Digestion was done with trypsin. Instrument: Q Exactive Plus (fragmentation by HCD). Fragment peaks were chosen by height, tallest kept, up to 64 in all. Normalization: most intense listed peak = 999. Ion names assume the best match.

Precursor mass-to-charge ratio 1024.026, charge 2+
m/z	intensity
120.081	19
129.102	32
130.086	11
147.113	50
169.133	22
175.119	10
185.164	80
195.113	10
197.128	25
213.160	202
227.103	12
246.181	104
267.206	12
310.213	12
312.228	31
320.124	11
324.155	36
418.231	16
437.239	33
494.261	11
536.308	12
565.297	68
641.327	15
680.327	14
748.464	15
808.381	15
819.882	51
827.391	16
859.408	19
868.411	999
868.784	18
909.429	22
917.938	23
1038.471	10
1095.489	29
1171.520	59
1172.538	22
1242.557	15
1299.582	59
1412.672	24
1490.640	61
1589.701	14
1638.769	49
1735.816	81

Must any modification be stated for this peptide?
No.

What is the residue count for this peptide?
20 amino acid residues.

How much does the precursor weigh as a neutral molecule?
2046.037 Da; that is (m/z − 1.00728) times 2.

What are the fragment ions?
868.41: y17^2+ | 213.16: b2 | 246.18: y2 | 1735.82: y17 | 185.16: a2 | 565.30: y5 | 1299.58: y13 | 819.88: y16^2+ | 147.11: y1 | 1638.77: y16 | 324.16: internal PPE | 437.24: internal PPEL | 129.10: y1-H2O | 312.23: b3 | 1095.49: y11 | 197.13: internal VP | 1412.67: y14 | 917.94: y18^2+ | 909.43: y9 | 169.13: internal VP-CO | 859.41: y17-H2O^2+ | 120.08: immonium F | 418.23: y4 | 1242.56: y12 | 808.38: y8 | 641.33: internal PPELGF | 748.46: b7 | 680.33: y6 | 310.21: internal IVP | 227.10: internal PE | 320.12: internal DFG | 494.26: internal PPELG | 130.09: y1-NH3 | 1038.47: y10 | 195.11: internal PP

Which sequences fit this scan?
1) VIVPPELGFGETGADFGDVK: 0.99

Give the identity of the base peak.
The ion observed at m/z 868.411 is y17^2+. It represents the last 17 residues (PPELGFGETGADFGDVK), charge 2+.

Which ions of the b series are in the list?
b2, b3 and b7.

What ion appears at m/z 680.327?
The peak at m/z 680.327 is y6: the last 6 residues (DFGDVK), charge 1+.

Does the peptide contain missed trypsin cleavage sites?
Zero missed sites.